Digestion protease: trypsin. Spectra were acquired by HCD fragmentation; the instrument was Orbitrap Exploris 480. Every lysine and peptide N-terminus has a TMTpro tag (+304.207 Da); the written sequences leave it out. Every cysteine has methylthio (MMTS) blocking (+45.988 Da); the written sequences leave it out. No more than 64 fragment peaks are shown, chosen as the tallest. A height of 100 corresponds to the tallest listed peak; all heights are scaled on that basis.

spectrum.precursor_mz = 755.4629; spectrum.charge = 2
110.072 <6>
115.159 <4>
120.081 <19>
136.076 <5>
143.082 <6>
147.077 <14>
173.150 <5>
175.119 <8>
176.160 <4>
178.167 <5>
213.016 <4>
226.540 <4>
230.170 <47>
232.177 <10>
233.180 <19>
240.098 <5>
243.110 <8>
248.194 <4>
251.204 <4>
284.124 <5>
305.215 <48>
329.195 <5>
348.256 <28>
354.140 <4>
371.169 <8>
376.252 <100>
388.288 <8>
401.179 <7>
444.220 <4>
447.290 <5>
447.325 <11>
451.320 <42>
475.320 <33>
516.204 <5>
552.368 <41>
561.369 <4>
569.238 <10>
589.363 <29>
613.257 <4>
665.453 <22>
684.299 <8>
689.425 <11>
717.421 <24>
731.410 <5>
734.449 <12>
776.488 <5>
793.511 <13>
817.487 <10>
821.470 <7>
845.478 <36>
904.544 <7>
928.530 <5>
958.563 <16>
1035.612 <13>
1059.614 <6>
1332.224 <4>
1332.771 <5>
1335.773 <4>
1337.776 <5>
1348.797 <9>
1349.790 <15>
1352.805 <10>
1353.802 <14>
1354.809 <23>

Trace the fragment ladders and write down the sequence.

Precursor record: m/z 755.4629 | charge 2+ | neutral mass 1508.911 Da.

y series read C-terminus first; origin at water plus a proton (19.018):
y1 451.320: +432.302 = K(+304.21)
y2 552.368: +101.048 = T
y3 665.453: +113.085 = L/I
y4 793.511: +128.058 = Q
y6 1035.612: +242.101 = a gap, perhaps N + Q
Beyond the last y ion, up to the whole peptide (MH+): 474.31 = a gap, perhaps A + V, or G + L/I, after taking off the terminal +304.21

Here is the b series, read from the N-terminus and starting from a proton (1.007):
b1 376.252: +375.245 = A with the terminal +304.21
b2 475.320: +99.068 = V
b3 589.363: +114.043 = N
b4 717.421: +128.058 = Q
b5 845.478: +128.057 = Q
b6 958.563: +113.085 = L/I
b7 1059.614: +101.051 = T
From the last b ion to the whole peptide (MH+ - H2O): 432.29 = K(+304.21)

The matched sequence, AVNQQLTK, has a theoretical mass of 1508.917 Da. The mass differences alone cannot distinguish L from I.

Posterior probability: 0.99
Assigned peaks:
243.110	int. NQ
305.215	intact tag
348.256	a1
371.169	int. NQQ
376.252	b1
447.325	a2
451.320	y1
475.320	b2
552.368	y2
561.369	a3
589.363	b3
665.453	y3
689.425	a4
717.421	b4
776.488	y4-NH3
793.511	y4
817.487	a5
845.478	b5
904.544	y5-NH3
958.563	b6
1035.612	y6
1059.614	b7